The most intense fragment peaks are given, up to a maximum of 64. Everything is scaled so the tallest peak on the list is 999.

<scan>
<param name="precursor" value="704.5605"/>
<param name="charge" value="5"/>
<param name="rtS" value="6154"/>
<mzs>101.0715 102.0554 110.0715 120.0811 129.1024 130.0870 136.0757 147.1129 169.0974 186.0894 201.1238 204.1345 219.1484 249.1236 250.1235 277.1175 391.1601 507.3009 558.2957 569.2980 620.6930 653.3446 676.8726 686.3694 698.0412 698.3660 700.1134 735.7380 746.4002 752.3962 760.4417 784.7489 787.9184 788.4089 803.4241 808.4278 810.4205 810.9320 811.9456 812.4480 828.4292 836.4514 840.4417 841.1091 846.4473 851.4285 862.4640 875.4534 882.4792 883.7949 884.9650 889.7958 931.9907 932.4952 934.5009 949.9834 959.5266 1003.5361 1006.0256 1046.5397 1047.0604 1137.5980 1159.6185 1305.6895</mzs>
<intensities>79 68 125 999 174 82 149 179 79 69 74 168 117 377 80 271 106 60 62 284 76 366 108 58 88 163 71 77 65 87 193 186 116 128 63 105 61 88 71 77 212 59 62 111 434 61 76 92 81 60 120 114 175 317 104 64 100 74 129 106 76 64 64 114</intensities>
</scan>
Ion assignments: immonium Q = 101.0715, immonium E = 102.0554, immonium H = 110.0715, y1-H2O = 129.1024, y1-NH3 = 130.0870, y1 = 147.1129, y10²⁺ = 569.2980, y12²⁺ = 653.3446, y14²⁺ = 746.4002, y10 = 1137.5980, y12 = 1305.6895
Likeliest peptide: GDTPASAASTGAAQIISAAGDTLSVPAPAVQHEDTIK [0.60]
Measured neutral mass: 3517.766 Da

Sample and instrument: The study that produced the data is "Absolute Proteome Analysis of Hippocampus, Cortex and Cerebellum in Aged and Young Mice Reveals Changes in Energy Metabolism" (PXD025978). The sample was sourced from Mus musculus. Recorded for this sample: strain: C57BL/10J; extract: SDS lysate, MED FASP LysC and trypsin digest. For digestion, trypsin was used. Instrument and fragmentation method: Q Exactive HF, HCD.